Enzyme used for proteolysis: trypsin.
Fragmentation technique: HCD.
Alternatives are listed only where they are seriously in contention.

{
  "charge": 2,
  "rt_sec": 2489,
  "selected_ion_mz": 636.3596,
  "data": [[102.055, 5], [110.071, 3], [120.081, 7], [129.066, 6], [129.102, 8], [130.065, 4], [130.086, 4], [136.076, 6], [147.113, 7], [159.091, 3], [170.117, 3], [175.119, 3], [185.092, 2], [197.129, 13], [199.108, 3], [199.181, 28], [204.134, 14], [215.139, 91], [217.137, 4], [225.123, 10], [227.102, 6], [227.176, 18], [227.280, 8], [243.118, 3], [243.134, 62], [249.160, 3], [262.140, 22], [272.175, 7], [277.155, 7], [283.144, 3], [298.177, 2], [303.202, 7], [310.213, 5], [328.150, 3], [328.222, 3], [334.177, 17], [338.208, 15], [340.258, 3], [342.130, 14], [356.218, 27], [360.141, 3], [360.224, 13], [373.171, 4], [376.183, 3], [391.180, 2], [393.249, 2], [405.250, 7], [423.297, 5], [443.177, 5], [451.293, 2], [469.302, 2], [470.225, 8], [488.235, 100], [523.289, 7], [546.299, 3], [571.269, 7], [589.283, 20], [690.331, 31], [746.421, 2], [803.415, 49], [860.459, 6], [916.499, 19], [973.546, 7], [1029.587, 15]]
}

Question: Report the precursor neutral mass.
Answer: 1270.705 Da, the result of (m/z minus 1.00728) times 2.

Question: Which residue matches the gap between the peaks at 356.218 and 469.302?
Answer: The interval measures 113.084 and matches leucine or isoleucine (L/I), residue mass 113.084.

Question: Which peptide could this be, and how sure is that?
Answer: {"EILIITTPEDK": "99%"}

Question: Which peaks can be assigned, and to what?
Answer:
147.113	y1
262.140	y2
391.180	y3
488.235	y4
589.283	y5
690.331	y6
803.415	y7
916.499	y8
1029.587	y9
243.134	b2
356.218	b3
469.302	b4
129.102	y1-H2O
130.086	y1-NH3
373.171	y3-H2O
470.225	y4-H2O
571.269	y5-H2O
225.123	b2-H2O
338.208	b3-H2O
451.293	b4-H2O
102.055	a1
215.139	a2
328.222	a3
199.108	int. TP
199.181	int. IL-CO
227.102	int. PE
227.176	int. IL
328.150	int. TPE
340.258	int. ILI
342.130	int. PED
443.177	int. TPED

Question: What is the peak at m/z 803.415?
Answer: m/z 803.415 = y7; the last 7 residues (ITTPEDK), charge 1+.